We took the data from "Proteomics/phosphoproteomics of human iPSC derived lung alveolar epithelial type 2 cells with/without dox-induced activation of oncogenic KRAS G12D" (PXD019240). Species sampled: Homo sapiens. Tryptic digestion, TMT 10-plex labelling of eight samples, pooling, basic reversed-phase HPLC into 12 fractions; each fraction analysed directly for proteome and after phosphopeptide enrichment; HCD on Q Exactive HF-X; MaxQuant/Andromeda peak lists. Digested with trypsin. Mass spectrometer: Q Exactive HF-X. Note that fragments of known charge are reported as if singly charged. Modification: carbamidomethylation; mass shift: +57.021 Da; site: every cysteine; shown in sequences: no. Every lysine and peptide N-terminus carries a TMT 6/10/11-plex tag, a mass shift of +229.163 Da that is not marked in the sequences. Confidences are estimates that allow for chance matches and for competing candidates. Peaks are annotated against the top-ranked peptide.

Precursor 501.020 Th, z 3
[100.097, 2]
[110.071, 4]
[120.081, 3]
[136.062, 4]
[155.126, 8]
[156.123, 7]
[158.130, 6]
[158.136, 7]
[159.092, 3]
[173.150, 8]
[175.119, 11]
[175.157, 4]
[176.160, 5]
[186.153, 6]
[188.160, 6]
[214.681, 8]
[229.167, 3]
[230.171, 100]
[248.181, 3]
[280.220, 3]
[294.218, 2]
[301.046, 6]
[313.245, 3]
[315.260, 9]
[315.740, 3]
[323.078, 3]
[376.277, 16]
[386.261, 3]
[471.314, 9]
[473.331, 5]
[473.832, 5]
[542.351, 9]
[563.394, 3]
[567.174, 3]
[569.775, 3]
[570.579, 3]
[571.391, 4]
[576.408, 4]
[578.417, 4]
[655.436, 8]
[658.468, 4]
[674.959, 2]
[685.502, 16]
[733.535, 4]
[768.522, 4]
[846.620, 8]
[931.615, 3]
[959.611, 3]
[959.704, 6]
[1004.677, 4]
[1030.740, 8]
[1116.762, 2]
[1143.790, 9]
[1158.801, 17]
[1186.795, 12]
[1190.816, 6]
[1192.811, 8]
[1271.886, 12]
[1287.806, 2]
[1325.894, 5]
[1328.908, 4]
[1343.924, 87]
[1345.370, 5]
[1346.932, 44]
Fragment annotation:
* 376.28 = y1
* 733.54 = y2
* 846.62 = y3
* 959.70 = y4
* 1030.74 = y5
* 1158.80 = y6
* 471.31 = b2
* 542.35 = b3
* 655.44 = b4
* 768.52 = b5
* 563.39 = b6^2
* 571.39 = y6-NH3^2
* 315.26 = a1
* 230.17 = whole tag
Sequence: LQAIIKK
Certainty: secure, 99%
Other candidates: none
PTMs: only the fixed ones
Matched intensity: 35%
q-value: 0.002
Order not shown by the fragments: none